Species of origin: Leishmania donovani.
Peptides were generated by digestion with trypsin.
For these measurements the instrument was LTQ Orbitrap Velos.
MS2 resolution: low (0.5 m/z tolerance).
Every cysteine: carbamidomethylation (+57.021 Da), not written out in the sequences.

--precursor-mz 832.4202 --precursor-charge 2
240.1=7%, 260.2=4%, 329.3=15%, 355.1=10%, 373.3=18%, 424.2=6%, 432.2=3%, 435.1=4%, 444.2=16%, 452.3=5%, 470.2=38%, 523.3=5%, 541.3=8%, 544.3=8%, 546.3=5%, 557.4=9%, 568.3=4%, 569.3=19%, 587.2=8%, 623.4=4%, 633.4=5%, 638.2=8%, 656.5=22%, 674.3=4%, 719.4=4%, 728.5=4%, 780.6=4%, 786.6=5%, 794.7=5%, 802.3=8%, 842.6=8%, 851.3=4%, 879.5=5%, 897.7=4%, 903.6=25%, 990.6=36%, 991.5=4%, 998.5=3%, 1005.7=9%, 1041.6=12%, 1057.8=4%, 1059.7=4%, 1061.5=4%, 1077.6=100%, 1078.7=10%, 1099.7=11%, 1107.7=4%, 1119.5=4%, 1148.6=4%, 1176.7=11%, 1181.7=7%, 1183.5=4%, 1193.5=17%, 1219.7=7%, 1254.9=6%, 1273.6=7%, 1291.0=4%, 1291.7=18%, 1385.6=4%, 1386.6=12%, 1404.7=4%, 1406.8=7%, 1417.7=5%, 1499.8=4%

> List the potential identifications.
1. EQDDVSSSCVLALLK (99%)

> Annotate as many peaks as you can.
y2 at 260.2 | y3 at 373.3 | y4 at 444.2 | y5 at 557.4 | y6 at 656.5 | y8 at 903.6 | y8++ at 452.3 | y9 at 990.6 | y10 at 1077.6 | y11 at 1176.7 | y12 at 1291.7 | y13 at 1406.8 | b5 at 587.2 | b6 at 674.3 | b13 at 1404.7 | y10-H2O at 1059.7 | b2-H2O at 240.1 | b3-H2O at 355.1 | b4-H2O at 470.2 | b5-H2O at 569.3 | b13-H2O at 1386.6 | b14-H2O at 1499.8 | y9 isotope at 991.5 | y10 isotope at 1078.7

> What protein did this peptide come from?
Hypothetical_protein_conserved (CGC20_26280, A0A3S7WZD1), residues 11 to 25.

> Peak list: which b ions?
b5, b6 and b13.